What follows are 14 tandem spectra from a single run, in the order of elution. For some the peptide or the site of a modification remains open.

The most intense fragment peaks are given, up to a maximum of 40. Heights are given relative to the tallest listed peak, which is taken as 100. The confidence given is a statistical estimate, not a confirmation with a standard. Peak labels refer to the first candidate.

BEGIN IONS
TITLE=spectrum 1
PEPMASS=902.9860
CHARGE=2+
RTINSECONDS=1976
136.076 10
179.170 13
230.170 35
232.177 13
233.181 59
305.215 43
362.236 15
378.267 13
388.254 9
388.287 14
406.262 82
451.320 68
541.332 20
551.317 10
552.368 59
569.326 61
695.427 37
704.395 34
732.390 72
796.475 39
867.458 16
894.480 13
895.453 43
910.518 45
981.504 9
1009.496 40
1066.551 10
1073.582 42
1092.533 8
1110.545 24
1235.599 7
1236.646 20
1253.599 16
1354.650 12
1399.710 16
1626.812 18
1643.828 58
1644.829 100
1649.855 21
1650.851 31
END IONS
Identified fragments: 451.320: y1+ +K[TMTpro], 552.368: y2+ +T, 695.427: y3+ +E[Methyl], 796.475: y4+ +T, 910.518: y5+ +N, 1073.582: y6+ +Y, 1236.646: y7+ +Y, 1399.710: y8+ +Y, 406.262: b1+ +[TMTpro]-T, 569.326: b2+ +Y, 732.390: b3+ +Y, 895.453: b4+ +Y, 1009.496: b5+ +N, 1110.545: b6+ +T, 1253.599: b7+ +E[Methyl], 1354.650: b8+ +T, 551.317: b2-H2O+, 1092.533: b6-H2O+, 1235.599: b7-H2O+, 378.267: a1+, 541.332: a2+, 704.395: a3+, 867.458: a4+, 981.504: a5+, 894.480: precursor-NH3++, 136.076: Imm-Y, 305.215: intact tag
Best match: [TMTpro]-TYYYNTE[Methyl]TK[TMTpro] (very likely, 90%)
Intensity explained: 68% | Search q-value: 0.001 | Species: Homo sapiens | Neutral mass: 1803.957 Da

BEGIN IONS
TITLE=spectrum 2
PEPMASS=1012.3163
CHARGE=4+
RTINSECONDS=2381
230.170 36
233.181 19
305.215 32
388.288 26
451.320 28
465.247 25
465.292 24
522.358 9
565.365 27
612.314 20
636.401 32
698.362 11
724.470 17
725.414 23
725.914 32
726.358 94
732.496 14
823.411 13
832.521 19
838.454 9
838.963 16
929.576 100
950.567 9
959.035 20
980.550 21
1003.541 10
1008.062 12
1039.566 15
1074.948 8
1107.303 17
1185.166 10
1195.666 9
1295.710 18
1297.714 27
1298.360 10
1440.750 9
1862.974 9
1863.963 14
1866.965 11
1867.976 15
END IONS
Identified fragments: 451.320: y1+ +K[TMTpro], 565.365: y3+ +GG, 636.401: y4+ +A, 832.521: y6+ +PV, 929.576: y7+ +P, 465.292: y7++, 1297.714: y19++, 465.247: b1+ +[TMTpro]-C[Carbamidomethyl], 612.314: b2+ +F, 726.358: b3+ +N, 823.411: b4+ +P, 725.414: b7++ +PPK[TMTpro], 838.454: b9++ +PE, 698.362: a3+, 724.470: int PPPK[TMTpro], 950.567: int PPPK[TMTpro]PE, 305.215: intact tag, 725.914: b7++ isotope, 838.963: b9++ isotope
Best match: [TMTpro]-C[Carbamidomethyl]FNPPPK[TMTpro]PEPFQFGQSSQK[TMTpro]PPVAGGK[TMTpro] as its M+3 isotope (likely, 80%); none of these (long shot, 20%)
Neutral mass: 4045.236 Da (M+3 peak)

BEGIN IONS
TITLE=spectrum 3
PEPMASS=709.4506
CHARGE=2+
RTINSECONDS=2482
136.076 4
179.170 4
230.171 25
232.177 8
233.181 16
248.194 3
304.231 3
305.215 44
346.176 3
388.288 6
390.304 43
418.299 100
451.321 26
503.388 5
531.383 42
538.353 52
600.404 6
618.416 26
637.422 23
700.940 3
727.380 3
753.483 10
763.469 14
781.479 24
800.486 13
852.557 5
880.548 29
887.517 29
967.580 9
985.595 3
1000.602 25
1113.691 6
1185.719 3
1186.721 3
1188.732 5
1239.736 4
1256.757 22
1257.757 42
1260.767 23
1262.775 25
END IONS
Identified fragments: 451.321: y1+ +K[TMTpro], 538.353: y2+ +S, 637.422: y3+ +V, 800.486: y4+ +Y, 887.517: y5+ +S, 1000.602: y6+ +I, 418.299: b1+ +[TMTpro]-I, 531.383: b2+ +I, 618.416: b3+ +S, 781.479: b4+ +Y, 880.548: b5+ +V, 967.580: b6+ +S, 600.404: b3-H2O+, 763.469: b4-H2O+, 390.304: a1+, 503.388: a2+, 753.483: a4+, 852.557: a5+, 700.940: precursor-NH3++, 136.076: Imm-Y, 305.215: intact tag
Best match: [TMTpro]-IISYVSK[TMTpro] (near certain, 99%)
Intensity explained: 72% | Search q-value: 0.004 | Species: Homo sapiens | Neutral mass: 1416.887 Da

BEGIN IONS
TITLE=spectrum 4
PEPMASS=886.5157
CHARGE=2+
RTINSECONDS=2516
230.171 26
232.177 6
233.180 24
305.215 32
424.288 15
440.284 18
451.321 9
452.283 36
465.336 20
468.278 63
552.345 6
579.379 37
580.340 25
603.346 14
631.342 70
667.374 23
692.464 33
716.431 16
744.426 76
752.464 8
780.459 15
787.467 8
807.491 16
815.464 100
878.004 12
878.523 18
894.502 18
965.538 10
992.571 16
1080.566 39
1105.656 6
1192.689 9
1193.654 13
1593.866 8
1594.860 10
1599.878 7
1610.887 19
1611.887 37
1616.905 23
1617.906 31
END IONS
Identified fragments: none made
Best match: not identified
Neutral mass: 1771.017 Da

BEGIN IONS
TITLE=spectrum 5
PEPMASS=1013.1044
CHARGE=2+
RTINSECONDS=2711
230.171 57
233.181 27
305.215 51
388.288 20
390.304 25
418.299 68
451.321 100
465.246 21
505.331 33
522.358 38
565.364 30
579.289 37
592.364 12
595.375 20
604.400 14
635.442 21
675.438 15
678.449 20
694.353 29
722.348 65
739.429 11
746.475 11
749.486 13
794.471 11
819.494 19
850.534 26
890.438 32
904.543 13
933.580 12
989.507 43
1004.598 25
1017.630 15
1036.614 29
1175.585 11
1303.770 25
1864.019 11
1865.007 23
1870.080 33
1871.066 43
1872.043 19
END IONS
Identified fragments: 451.321: y1+ +K[TMTpro], 595.375: y3+ +GS, 794.471: y5+ +AQ, 418.299: b1+ +[TMTpro]-I, 505.331: b2+ +S, 604.400: b3+ +V, 675.438: b4+ +A, 904.543: b7+ +TGA, 1017.630: b8+ +L, 390.304: a1+, 305.215: intact tag
Best match: [TMTpro]-ISVATGALE[Methyl]AAQGSK[TMTpro] (very likely, 90%)
Intensity explained: 32% | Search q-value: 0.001 | Species: Homo sapiens | Neutral mass: 2024.194 Da

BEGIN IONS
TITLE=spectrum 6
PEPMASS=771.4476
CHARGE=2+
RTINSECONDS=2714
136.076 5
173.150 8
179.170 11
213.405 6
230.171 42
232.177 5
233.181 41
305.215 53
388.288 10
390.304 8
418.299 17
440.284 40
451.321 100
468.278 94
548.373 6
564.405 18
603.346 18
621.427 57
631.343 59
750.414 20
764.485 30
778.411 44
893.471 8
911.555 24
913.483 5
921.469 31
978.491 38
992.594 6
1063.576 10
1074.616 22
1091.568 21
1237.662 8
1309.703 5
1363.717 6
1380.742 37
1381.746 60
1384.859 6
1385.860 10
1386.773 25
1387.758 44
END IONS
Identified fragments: 451.321: y1+ +K[TMTpro], 564.405: y2+ +I, 621.427: y3+ +G, 764.485: y4+ +E[Methyl], 911.555: y5+ +F, 1074.616: y6+ +Y, 468.278: b1+ +[TMTpro]-Y, 631.343: b2+ +Y, 778.411: b3+ +F, 921.469: b4+ +E[Methyl], 978.491: b5+ +G, 1091.568: b6+ +I, 440.284: a1+, 603.346: a2+, 750.414: a3+, 893.471: a4+, 1063.576: a6+, 136.076: Imm-Y, 305.215: intact tag
Best match: [TMTpro]-YYFE[Methyl]GIK[TMTpro] (very likely, 90%)
Intensity explained: 65% | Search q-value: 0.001 | Species: Homo sapiens | Neutral mass: 1540.881 Da

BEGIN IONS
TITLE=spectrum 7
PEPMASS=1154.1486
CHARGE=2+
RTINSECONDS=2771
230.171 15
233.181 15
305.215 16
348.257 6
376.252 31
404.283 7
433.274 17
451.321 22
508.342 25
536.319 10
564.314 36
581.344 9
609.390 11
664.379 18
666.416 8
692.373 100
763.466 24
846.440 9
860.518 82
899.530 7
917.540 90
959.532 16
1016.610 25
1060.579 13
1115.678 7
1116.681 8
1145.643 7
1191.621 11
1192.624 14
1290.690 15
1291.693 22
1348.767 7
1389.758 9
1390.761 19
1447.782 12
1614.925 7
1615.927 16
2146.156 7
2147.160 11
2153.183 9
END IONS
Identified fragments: 451.321: y1+ +K[TMTpro], 508.342: y2+ +G, 609.390: y3+ +T, 666.416: y4+ +G, 763.466: y5+ +P, 860.518: y6+ +P, 917.540: y7+ +G, 1016.610: y8+ +V, 1115.678: y9+ +V, 1614.925: y14+, 376.252: b1+ +[TMTpro]-A, 433.274: b2+ +G, 564.314: b3+ +M, 692.373: b4+ +Q, 959.532: b7+ +PGL, 1060.579: b8+ +T, 1191.621: b9+ +M, 1290.690: b10+ +V, 1389.758: b11+ +V, 899.530: y7-H2O+, 348.257: a1+, 536.319: a3+, 664.379: a4+, 305.215: intact tag, 1116.681: y9+ isotope, 1192.624: b9+ isotope, 1291.693: b10+ isotope, 1390.761: b11+ isotope, 1615.927: y14+ isotope
Best match: [TMTpro]-AGMQPGLTMVVGPPGTGK[TMTpro] as its M+1 isotope (near certain, 99%)
Intensity explained: 86% | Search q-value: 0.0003 | Species: Homo sapiens | Neutral mass: 2306.283 Da (M+1 peak)

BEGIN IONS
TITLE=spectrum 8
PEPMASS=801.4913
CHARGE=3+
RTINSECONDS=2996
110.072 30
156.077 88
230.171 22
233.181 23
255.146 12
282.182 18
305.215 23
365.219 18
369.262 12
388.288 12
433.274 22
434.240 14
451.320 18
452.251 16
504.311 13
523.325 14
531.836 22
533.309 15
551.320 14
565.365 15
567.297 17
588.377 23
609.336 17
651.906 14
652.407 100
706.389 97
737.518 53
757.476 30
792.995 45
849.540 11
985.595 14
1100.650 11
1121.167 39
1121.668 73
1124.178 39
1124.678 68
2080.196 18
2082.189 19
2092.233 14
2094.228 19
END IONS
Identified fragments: none made
Best match: unknown
Neutral mass: 2401.452 Da

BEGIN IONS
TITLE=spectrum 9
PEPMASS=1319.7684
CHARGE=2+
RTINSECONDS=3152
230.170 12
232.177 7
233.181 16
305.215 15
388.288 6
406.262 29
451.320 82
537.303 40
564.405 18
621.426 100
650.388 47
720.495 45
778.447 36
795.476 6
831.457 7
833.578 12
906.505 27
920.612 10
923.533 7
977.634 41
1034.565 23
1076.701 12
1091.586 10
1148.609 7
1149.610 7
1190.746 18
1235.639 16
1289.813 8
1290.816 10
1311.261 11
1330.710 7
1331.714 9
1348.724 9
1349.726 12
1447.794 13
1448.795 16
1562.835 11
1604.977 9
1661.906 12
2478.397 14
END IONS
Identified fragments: 451.320: y1+ +K[TMTpro], 564.405: y2+ +L, 621.426: y3+ +G, 720.495: y4+ +V, 833.578: y5+ +I, 920.612: y6+ +S, 977.634: y7+ +G, 1076.701: y8+ +V, 1190.746: y9+ +N, 1289.813: y10+ +V, 406.262: b1+ +[TMTpro]-T, 537.303: b2+ +M, 650.388: b3+ +I, 778.447: b4+ +Q, 906.505: b5+ +Q, 1034.565: b6+ +Q, 1091.586: b7+ +G, 1148.609: b8+ +G, 1235.639: b9+ +S, 1348.724: b10+ +I, 1447.794: b11+ +V, 1330.710: b10-H2O+, 305.215: intact tag, 1149.610: b8+ isotope, 1290.816: y10+ isotope, 1331.714: b10-H2O+ isotope, 1349.726: b10+ isotope, 1448.795: b11+ isotope
Best match: [TMTpro]-TMIQQQGGSIVNVGSIVGLK[TMTpro] as its M+1 isotope (very likely, 90%)
Intensity explained: 85% | Species: Homo sapiens | Neutral mass: 2637.522 Da (M+1 peak)

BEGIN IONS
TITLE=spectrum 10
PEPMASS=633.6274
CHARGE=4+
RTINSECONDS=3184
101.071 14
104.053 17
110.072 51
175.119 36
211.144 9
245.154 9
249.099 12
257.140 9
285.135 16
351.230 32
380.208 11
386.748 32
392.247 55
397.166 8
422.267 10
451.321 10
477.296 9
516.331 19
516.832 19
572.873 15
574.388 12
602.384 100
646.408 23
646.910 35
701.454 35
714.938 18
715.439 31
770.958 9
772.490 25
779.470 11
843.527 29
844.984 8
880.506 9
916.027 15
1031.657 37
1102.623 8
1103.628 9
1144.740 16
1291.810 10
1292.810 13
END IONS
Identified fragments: 175.119: y1+ +R, 1031.657: y6+, 516.331: y6++, 1144.740: y7+ +L, 572.873: y7++, 1291.810: y8+ +F, 646.408: y8++, 714.938: y9++ +H, 392.247: b1+ +[TMTpro]-S, 602.384: b3+ +PL, 701.454: b4+ +V, 772.490: b5+ +A, 843.527: b6+ +A, 1102.623: b8+ +MQ, 574.388: a3+, 211.144: int PL, 257.140: int HF-CO, 285.135: int HF, 397.166: int MQH, 101.071: Imm-Q, 104.053: Imm-M, 110.072: Imm-H, 516.832: y6++ isotope, 646.910: y8++ isotope, 715.439: y9++ isotope, 1103.628: b8+ isotope, 1292.810: y8+ isotope
Best match: [TMTpro]-SPLVAAMQHFLPVLK[TMTpro]DR as its M+1 isotope (likely, 75%); [TMTpro]-SPLVAAMQ[Deamidated]HFLPVLK[TMTpro]DR (long shot, 10%)
The 1 Da shift has two readings: isotope or deamidation.
Species: Homo sapiens | Neutral mass: 2530.480 Da (M+1 peak)

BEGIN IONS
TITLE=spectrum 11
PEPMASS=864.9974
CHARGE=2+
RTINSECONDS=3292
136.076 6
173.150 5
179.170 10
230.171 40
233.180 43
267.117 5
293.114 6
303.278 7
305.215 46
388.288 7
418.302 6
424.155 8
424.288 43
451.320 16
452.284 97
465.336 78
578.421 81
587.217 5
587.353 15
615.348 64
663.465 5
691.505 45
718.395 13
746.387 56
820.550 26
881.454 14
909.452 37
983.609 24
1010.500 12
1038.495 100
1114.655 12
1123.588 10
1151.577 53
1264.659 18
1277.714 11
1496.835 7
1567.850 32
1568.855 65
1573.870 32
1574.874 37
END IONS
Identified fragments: none made
Best match: no reliable match
Neutral mass: 1727.980 Da

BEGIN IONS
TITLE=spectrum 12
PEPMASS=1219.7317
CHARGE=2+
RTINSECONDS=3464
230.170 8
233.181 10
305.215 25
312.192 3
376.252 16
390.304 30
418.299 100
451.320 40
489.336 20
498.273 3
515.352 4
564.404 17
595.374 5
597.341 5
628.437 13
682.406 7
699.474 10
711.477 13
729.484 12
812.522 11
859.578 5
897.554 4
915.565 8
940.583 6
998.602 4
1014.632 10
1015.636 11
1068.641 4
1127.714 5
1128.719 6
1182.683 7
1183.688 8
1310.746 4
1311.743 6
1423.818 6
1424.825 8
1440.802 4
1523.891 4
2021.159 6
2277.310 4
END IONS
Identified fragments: 451.320: y1+ +K[TMTpro], 564.404: y2+ +L, 711.477: y3+ +F, 812.522: y4+ +T, 940.583: y5+ +Q, 1068.641: y6+ +Q, 1182.683: y7+ +N, 1310.746: y8+ +Q, 1423.818: y9+ +L, 418.299: b1+ +[TMTpro]-L, 515.352: b2+ +P, 628.437: b3+ +L, 729.484: b4+ +T, 915.565: b5+ +W, 1014.632: b6+ +V, 1127.714: b7+ +L, 897.554: b5-H2O+, 390.304: a1+, 312.192: int PLT, 498.273: int PLTW, 597.341: int PLTWV, 305.215: intact tag, 1015.636: b6+ isotope, 1128.719: b7+ isotope, 1183.688: y7+ isotope, 1311.743: y8+ isotope, 1424.825: y9+ isotope
Best match: [TMTpro]-LPLTWVLQNQQTFLK[TMTpro] as its M+1 isotope (near certain, 98%)
Intensity explained: 78% | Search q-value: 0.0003 | Species: Homo sapiens | Neutral mass: 2437.449 Da (M+1 peak)

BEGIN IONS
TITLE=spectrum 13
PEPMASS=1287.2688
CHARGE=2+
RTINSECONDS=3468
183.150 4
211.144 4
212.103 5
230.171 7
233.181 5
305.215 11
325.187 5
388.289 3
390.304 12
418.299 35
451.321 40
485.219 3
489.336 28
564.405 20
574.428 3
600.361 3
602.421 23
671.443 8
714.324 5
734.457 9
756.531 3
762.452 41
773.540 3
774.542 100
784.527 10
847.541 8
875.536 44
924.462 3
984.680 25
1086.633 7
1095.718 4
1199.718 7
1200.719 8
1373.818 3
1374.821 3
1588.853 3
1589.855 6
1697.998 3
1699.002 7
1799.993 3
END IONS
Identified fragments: 451.321: y1+ +K[TMTpro], 564.405: y2+ +L, 774.542: y4+ +PL, 984.680: y6+ +PI, 1373.818: y9+ +C[Carbamidomethyl]TQ, 1697.998: y12+ +PNI, 418.299: b1+ +[TMTpro]-I, 489.336: b2+ +A, 602.421: b3+ +L, 762.452: b4+ +C[Carbamidomethyl], 875.536: b5+ +L, 1086.633: b7+ +PN, 1199.718: b8+ +I, 1588.853: b11+ +C[Carbamidomethyl]TQ, 756.531: y4-H2O+, 1095.718: y7-NH3+, 390.304: a1+, 574.428: a3+, 734.457: a4+, 847.541: a5+, 183.150: int LP-CO, 211.144: int LP, 212.103: int PN, 325.187: int LPN, 485.219: int C[Carbamidomethyl]LPN, 714.324: int PNIC[Carbamidomethyl]TQ, 305.215: intact tag, 1200.719: b8+ isotope, 1374.821: y9+ isotope, 1589.855: b11+ isotope, 1699.002: y12+ isotope
Best match: [TMTpro]-IALC[Carbamidomethyl]LPNIC[Carbamidomethyl]TQPIPLLK[TMTpro] as its M+1 isotope (near certain, 99%)
Intensity explained: 91% | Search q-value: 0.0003 | Species: Homo sapiens | Neutral mass: 2572.523 Da (M+1 peak)

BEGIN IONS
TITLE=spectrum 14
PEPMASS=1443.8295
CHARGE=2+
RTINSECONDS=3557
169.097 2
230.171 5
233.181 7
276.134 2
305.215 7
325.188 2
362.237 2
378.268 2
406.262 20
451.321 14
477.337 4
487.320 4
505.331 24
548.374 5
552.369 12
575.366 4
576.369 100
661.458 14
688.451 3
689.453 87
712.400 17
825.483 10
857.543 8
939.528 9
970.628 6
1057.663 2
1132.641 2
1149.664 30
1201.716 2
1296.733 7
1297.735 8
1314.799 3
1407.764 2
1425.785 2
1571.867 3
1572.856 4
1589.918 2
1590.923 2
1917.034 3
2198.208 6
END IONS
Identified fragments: 451.321: y1+ +K[TMTpro], 552.369: y2+ +T, 712.400: y3+ +C[Carbamidomethyl], 825.483: y4+ +L, 939.528: y5+ +N, 1149.664: y7+ +PL, 1296.733: y8+ +F, 1571.867: y10+ +FQ, 406.262: b1+ +[TMTpro]-T, 505.331: b2+ +V, 576.369: b3+ +A, 689.453: b4+ +I, 857.543: b6+ +PA, 970.628: b7+ +L, 1057.663: b8+ +S, 1201.716: b10+ +SG, 1314.799: b11+ +I, 1589.918: b13+ +FQ, 1132.641: y7-NH3+, 1407.764: y9-NH3+, 487.320: b2-H2O+, 378.268: a1+, 477.337: a2+, 548.374: a3+, 661.458: a4+, 169.097: int PA, 276.134: int FQ, 325.188: int PLN, 305.215: intact tag, 1297.735: y8+ isotope, 1590.923: b13+ isotope
Best match: [TMTpro]-TVAIPALSSGIFQFPLNLC[Carbamidomethyl]TK[TMTpro] as its M+1 isotope (likely, 65%); [TMTpro]-TVAIPALSSGIFQ[Deamidated]FPLNLC[Carbamidomethyl]TK[TMTpro] (long shot, 25%)
The 1 Da shift has two readings: isotope or deamidation.
Species: Homo sapiens | Neutral mass: 2885.644 Da (M+1 peak)

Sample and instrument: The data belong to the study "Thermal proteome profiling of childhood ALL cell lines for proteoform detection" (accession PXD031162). The sample derives from Homo sapiens. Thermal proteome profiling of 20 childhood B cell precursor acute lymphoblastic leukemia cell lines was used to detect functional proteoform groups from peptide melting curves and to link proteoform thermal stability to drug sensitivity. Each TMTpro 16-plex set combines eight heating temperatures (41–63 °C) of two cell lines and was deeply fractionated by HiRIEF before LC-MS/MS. Protein cleavage by trypsin. Which instrument and fragmentation? Q Exactive HF and HCD.